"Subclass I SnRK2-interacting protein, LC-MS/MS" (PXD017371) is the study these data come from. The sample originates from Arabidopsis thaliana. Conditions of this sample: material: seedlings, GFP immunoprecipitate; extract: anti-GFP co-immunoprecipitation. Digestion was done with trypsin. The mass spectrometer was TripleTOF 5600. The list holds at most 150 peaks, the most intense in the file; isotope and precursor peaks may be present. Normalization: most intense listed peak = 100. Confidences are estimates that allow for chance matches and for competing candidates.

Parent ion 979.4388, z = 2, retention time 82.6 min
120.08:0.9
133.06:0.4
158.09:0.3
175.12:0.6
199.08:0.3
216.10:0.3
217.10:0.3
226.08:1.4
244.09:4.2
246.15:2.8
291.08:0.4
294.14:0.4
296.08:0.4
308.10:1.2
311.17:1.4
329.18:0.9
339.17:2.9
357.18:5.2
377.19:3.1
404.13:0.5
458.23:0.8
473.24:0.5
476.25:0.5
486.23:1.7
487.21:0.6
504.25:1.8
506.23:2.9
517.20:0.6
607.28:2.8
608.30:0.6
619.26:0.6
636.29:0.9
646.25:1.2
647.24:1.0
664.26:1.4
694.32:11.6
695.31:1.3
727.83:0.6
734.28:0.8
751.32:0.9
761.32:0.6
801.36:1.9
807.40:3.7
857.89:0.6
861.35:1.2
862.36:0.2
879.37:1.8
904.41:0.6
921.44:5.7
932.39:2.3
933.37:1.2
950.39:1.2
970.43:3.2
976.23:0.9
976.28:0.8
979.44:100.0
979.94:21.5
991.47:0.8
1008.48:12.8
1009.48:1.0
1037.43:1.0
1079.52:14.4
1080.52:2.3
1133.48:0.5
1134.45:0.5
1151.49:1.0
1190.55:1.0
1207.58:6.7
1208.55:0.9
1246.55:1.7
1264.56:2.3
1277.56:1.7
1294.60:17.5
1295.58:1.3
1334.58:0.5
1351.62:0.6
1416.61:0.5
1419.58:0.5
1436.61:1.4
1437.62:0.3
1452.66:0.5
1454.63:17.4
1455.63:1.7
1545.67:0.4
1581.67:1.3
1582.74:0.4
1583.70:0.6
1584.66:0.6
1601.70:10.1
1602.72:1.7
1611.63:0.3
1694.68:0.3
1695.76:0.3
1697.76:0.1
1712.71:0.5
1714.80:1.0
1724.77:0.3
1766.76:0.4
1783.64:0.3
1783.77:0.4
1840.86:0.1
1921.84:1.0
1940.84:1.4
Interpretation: ENIFC(cam)SQASNLSTEMAR
Confidence: 99%
Other contenders: none
Mods: carbamidomethylation on C5
Chemical formula: C79H128N24O30S2
Calculated monoisotopic mass: 1956.8670 Da
Precursor error: -2.0 ppm
Bonds covered: 15 of 16
Precursor neutral mass: 1956.863 Da
Order not fixed by the main ion series: E1-N2
Peaks accounted for: 175.12: y(1); 246.15: y(2); 377.19: y(3); 506.23: y(4); 607.28: y(5); 694.32: y(6); 807.40: y(7); 921.44: y(8); 1008.48: y(9); 1079.52: y(10); 1207.58: y(11); 1294.60: y(12); 1454.63: y(13); 727.83: y(13)(2+); 1601.70: y(14); 801.36: y(14)(2+); 1714.80: y(15); 857.89: y(15)(2+); 244.09: b(2); 357.18: b(3); 504.25: b(4); 664.26: b(5); 751.32: b(6); 879.37: b(7); 950.39: b(8); 1037.43: b(9); 1151.49: b(10); 1264.56: b(11); 1351.62: b(12); 1452.66: b(13); 1581.67: b(14); 1712.71: b(15); 1783.77: b(16); 904.41: y(8)-NH3; 991.47: y(9)-NH3; 1190.55: y(11)-NH3; 1277.56: y(12)-NH3; 1436.61: y(13)-H2O; 1583.70: y(14)-H2O; 1584.66: y(14)-NH3; 1697.76: y(15)-NH3; 226.08: b(2)-H2O; 339.17: b(3)-H2O; 486.23: b(4)-H2O; 487.21: b(4)-NH3; 646.25: b(5)-H2O; 647.24: b(5)-NH3; 734.28: b(6)-NH3; 861.35: b(7)-H2O; 932.39: b(8)-H2O; 933.37: b(8)-NH3; 1133.48: b(10)-H2O; 1134.45: b(10)-NH3; 1246.55: b(11)-H2O; 1334.58: b(12)-NH3; 1766.76: b(16)-NH3; 216.10: a(2); 329.18: a(3); 476.25: a(4); 970.43: prec-H2O(2+); 979.44: prec(2+); 308.10: int. FC(cam); 120.08: imm(F); 862.36: b(7)-H2O+i; 979.94: prec(2+)+i; 1009.48: y(9)+i; 1080.52: y(10)+i; 1437.62: y(13)-H2O+i; 1455.63: y(13)+i